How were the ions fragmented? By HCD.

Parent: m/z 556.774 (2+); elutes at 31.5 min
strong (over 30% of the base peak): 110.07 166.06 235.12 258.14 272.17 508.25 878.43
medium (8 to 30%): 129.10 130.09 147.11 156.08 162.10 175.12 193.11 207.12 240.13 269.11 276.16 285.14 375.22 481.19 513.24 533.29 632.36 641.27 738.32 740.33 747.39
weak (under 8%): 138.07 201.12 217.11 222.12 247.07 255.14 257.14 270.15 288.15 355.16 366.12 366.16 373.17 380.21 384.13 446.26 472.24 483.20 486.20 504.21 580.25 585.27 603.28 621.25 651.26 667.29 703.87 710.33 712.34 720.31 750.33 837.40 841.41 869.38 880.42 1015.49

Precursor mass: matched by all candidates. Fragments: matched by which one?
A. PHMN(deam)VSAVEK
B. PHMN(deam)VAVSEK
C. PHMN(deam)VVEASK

The answer is PHMN(deam)VSAVEK, option A. Tally of matched b and y ions: 17 for A, 13 for B and 11 for C.

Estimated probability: 0.99
Matched peaks: immonium H (110.07) | y1-18 (129.10) | y1-17 (130.09) | y1 (147.11) | a2 (207.12) | b2-18 (217.11) | b2 (235.12) | MN(deam) internal (247.07) | y2-18 (258.14) | HM internal (269.11) | y2 (276.16) | b3 (366.16) | N(deam)VSA internal (373.17) | y3 (375.22) | HMN(deam) internal (384.13) | y4 (446.26) | b4 (481.19) | HMN(deam)V internal (483.20) | y9^2 (508.25) | y5 (533.29) | b5 (580.25) | y6 (632.36) | b6 (667.29) | a7 (710.33) | b7-18 (720.31) | b7 (738.32) | y7 (747.39) | b8 (837.40) | y8 (878.43) | y9 (1015.49)